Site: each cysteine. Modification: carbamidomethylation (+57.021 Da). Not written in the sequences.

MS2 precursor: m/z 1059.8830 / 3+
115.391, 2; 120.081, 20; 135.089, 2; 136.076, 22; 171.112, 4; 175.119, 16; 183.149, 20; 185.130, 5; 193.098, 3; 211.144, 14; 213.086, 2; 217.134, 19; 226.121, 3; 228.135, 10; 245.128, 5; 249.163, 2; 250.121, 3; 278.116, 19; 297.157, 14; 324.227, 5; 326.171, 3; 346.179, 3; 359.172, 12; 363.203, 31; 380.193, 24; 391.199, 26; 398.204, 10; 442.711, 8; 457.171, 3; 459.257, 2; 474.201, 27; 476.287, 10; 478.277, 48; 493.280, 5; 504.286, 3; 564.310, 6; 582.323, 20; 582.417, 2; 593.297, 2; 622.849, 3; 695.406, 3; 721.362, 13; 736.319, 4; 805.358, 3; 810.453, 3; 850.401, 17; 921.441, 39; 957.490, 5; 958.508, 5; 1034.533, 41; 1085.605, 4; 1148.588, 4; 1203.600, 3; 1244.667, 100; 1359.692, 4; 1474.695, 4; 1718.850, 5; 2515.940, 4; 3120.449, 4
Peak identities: y1 +R (175.12), y4 +GFV (478.28), y5 +D (593.30), y5++ (297.16), y6 +Q (721.36), y7 +E (850.40), y8 +A (921.44), y9 +L (1034.53), y11 +PI (1244.67), y12 +D (1359.69), b2 +IG (171.11), b3 +G (228.14), b4 +Y (391.20), b5 +I (504.29), b12 (1085.61), a4 (363.20), a5 (476.29), internal IP-CO (183.15), internal IA (185.13), internal IP (211.14), internal DP (213.09), internal PF-CO (217.13), internal PAG (226.12), internal PF (245.13), internal GGY (278.12), internal PIL (324.23), internal DPI (326.17), internal PFN (359.17), internal PAGAT (398.20), internal DPFN (474.20), immonium F (120.08), immonium Y (136.08)
First choice: IGGYIPAGATIAIFDPFNDPILAEQDGFVR (prob. 90%)
Modifications: none
Theoretical neutral mass: 3176.6183 Da
Precursor mass error: +2.8 ppm
Share of listed intensity explained: 81%
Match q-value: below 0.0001
Observed mass: 3176.627 Da
Order taken from the database: I1-G2, P6-A12, I13-N18, P20-I21, G27-V29

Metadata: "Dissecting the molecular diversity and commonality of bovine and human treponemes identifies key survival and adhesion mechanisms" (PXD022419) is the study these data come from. The sample: material: cell pellet. Proteolysis was carried out with trypsin. Analysis was carried out on Q Exactive.